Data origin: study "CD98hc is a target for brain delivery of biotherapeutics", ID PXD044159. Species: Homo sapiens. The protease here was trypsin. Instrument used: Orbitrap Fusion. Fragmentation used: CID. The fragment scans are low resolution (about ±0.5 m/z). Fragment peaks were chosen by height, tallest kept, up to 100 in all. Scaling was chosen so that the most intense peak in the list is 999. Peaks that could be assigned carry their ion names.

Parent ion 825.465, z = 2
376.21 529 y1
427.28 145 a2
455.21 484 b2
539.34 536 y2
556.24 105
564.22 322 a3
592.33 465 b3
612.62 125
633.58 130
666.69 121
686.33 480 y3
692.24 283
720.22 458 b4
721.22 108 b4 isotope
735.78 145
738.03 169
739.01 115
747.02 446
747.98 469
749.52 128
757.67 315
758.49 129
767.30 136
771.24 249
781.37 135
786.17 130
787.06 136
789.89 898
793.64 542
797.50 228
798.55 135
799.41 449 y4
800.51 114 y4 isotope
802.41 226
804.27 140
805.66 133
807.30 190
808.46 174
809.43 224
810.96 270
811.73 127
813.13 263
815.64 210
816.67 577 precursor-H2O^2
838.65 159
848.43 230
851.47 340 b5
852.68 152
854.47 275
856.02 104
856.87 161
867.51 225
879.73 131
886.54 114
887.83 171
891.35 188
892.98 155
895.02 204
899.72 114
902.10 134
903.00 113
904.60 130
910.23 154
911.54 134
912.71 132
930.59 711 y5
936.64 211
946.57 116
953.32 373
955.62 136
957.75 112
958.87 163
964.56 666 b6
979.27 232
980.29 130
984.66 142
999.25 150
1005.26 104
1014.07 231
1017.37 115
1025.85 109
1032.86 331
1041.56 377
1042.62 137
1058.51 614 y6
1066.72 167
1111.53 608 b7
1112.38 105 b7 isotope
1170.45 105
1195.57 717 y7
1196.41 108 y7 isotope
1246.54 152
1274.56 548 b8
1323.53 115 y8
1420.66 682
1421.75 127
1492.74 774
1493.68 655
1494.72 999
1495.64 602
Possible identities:
1. [+229.1629]-PQHQMLFYK[+229.1629] (99%)
Calculated mass: 1648.9165 Da | Cleavages seen: 8 of 8 | Source protein: Platelet endothelial cell adhesion molecule (PECAM1, P16284) | Species: Homo sapiens | Measured neutral mass: 1648.915 Da